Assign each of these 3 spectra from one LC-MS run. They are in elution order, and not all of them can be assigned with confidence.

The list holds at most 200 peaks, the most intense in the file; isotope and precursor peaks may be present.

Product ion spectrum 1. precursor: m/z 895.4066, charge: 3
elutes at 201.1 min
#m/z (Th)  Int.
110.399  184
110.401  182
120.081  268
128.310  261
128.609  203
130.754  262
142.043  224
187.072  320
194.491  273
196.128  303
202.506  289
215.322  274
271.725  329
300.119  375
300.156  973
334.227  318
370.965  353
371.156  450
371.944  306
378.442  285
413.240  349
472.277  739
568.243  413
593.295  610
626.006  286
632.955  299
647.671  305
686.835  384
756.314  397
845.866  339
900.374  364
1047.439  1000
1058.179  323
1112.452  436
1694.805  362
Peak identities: y9 at 1047.439 | b3 at 300.156 | y4 at 472.277 | int. PASD at 371.156 | int. PSD at 300.119 | y8 at 900.374 | b4 at 413.240 | b2 at 187.072 | imm F at 120.081
Call: EGLLPASDQEAGGPSDIFSSSS(+79.97)PLDK
ID confidence: 35%
Not ruled out: EGLLPASDQEAGGPSDIFSSS(+79.97)SPLDK (confidence 10%); EGLLPASDQEAGGPSDIFSS(+79.97)SSPLDK (confidence 10%); something unlisted (confidence 45%)
Positional isomers that this scan does not fully resolve.
Precursor neutral mass: 2683.198 Da

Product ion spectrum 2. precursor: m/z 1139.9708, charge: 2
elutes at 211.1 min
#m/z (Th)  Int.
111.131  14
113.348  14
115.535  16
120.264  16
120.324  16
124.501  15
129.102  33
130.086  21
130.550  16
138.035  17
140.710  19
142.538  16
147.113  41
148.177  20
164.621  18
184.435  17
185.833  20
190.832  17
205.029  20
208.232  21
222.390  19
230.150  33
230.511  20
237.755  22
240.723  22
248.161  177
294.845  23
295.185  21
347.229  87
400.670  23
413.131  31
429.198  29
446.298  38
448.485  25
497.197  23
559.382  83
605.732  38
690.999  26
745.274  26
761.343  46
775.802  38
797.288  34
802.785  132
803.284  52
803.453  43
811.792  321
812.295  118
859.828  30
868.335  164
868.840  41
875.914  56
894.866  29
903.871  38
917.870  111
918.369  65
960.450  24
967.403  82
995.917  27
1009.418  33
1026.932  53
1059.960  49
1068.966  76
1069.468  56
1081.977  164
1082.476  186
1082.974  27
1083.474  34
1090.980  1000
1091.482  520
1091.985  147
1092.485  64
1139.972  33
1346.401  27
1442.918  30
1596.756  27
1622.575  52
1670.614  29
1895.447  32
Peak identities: precursor-H3PO4 2+ at 1090.980 | precursor-H3PO4 2+ isotope at 1091.482 | y2 at 248.161 | precursor-H3PO4 2+ 2nd isotope at 1091.985 | y3 at 347.229 | y5 at 559.382 | precursor-H3PO4 2+ 3rd isotope at 1092.485 | b14-H3PO4 at 1622.575 | y7 at 803.453 | y1 at 147.113 | y4 at 446.298 | y2-H2O at 230.150 | y1-H2O at 129.102 | precursor 2+ at 1139.972 | int. IAED at 429.198 | y1-NH3 at 130.086
Call: S(+79.97)GEDEQQEQT(+79.97)IAEDLVVTK
ID confidence: 90%
Not ruled out: none found
Explained intensity: 46%; Bond coverage: 6 of 18; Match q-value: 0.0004; Protein match: Proliferation-associated protein 2G4 (Pa2g4, P50580); Precursor neutral mass: 2277.927 Da; Stretches of unproven order: S1-A12, E13-D14

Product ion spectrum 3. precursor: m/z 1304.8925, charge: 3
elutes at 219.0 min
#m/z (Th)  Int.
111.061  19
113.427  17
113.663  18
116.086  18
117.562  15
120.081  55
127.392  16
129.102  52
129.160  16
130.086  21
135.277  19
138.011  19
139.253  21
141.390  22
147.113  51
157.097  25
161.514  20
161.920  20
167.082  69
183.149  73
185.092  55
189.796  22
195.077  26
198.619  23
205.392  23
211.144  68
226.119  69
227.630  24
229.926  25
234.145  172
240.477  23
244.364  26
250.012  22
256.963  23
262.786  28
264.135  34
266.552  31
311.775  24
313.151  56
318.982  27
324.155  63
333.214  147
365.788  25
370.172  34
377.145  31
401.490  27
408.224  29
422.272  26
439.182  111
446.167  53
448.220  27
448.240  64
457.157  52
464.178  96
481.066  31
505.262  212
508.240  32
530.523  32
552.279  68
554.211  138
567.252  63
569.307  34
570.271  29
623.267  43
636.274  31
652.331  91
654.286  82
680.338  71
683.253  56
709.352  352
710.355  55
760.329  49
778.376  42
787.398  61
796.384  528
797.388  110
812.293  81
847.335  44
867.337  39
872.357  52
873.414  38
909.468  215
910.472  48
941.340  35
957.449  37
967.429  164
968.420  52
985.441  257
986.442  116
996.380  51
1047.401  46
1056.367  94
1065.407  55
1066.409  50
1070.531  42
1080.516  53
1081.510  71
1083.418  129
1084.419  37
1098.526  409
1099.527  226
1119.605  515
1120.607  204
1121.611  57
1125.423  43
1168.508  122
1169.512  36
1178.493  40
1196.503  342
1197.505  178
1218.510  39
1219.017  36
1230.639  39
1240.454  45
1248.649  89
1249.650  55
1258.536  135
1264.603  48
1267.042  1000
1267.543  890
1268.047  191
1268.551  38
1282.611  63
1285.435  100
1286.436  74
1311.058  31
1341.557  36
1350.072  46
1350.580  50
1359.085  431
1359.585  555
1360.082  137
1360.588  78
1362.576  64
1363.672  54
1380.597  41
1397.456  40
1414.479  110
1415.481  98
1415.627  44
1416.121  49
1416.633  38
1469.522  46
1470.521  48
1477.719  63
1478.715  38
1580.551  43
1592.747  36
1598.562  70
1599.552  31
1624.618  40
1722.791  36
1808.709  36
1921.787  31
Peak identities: y23 2+ at 1267.042 | y23 2+ isotope at 1267.543 | y25 2+ isotope at 1359.585 | y8 at 796.384 | y11 at 1119.605 | y25 2+ at 1359.085 | b11-H3PO4 at 1098.526 | y7 at 709.352 | b11 at 1196.503 | b10-H3PO4 at 985.441 | b11-H3PO4 isotope at 1099.527 | y9 at 909.468 | y5 at 505.262 | y11 isotope at 1120.607 | y23 2+ 2nd isotope at 1268.047 | b11 isotope at 1197.505 | y2 at 234.145 | y3 at 333.214 | int. PPEDD at 554.211 | y25 2+ 2nd isotope at 1360.082 | y23-NH3 2+ at 1258.536 | b10 at 1083.418 | a11 at 1168.508 | b10-H3PO4 isotope at 986.442 | int. PPED at 439.182 | y8 isotope at 797.388 | y6 at 652.331 | y12 at 1248.649 | y25 2+ 3rd isotope at 1360.588 | a2 at 183.149 | b7-H3PO4 at 680.338 | int. PS-H2O at 167.082 | int. PQ at 226.119 | b6-H3PO4 at 552.279 | b2 at 211.144 | b13-H2O at 1362.576 | y4 at 448.240 | b13-H3PO4 at 1282.611 | y14 at 1477.719 | int. PPE at 324.155 | y11 2nd isotope at 1121.611 | int. PQS at 313.151 | int. PPEDDE at 683.253 | b10-H2O at 1065.407 | y12 isotope at 1249.650 | imm F at 120.081 | int. PS at 185.092 | y7 isotope at 710.355 | y13 at 1363.672 | int. PEDD at 457.157 | y1-H2O at 129.102 | y1 at 147.113 | b10-H2O isotope at 1066.409 | y25-H2O 2+ isotope at 1350.580 | y26 2+ isotope at 1416.121 | y9 isotope at 910.472 | y25-H2O 2+ at 1350.072 | b8-H2O at 847.335 | y26 2+ at 1415.627 | int. PSPPED at 623.267 | y8-H2O at 778.376 | b13 at 1380.597 | b11-H2O at 1178.493 | y12-H2O at 1230.639 | y22 2+ at 1218.510 | y26 2+ 2nd isotope at 1416.633 | y14 isotope at 1478.715 | y23 2+ 3rd isotope at 1268.551 | b10 isotope at 1084.419 | y22 2+ isotope at 1219.017 | y15 at 1592.747 | a11 isotope at 1169.512 | int. PQSG at 370.172 | int. PSPPE at 508.240 | int. GFGD at 377.145 | b4-H2O at 408.224 | int. PS-CO at 157.097 | y1-NH3 at 130.086
Call: LPQSGS(+79.97)QSSMIPSPPEDDEEEDNDEPLLSGFGDVSK
ID confidence: 45%
Not ruled out: LPQS(+79.97)GSQSSMIPSPPEDDEEEDNDEPLLSGFGDVSK (confidence 35%); LPQSGSQS(+79.97)SMIPSPPEDDEEEDNDEPLLSGFGDVSK (confidence 15%)
Positional isomers that this scan does not fully resolve.
Protein match: Rab GTPase-activating protein 1 (Rabgap1, A2AWA9); Precursor neutral mass: 3911.656 Da

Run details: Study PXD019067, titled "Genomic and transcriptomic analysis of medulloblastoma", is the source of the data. Sampled organism(s): Mus musculus. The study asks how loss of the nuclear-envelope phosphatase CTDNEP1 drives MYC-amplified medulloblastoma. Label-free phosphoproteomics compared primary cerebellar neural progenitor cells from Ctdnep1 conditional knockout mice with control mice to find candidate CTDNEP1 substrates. Experimental condition: material: cerebellar neural progenitor cells (primary culture); extract: phosphopeptides. Digestion enzyme: trypsin. Spectra were acquired on LTQ Orbitrap Elite.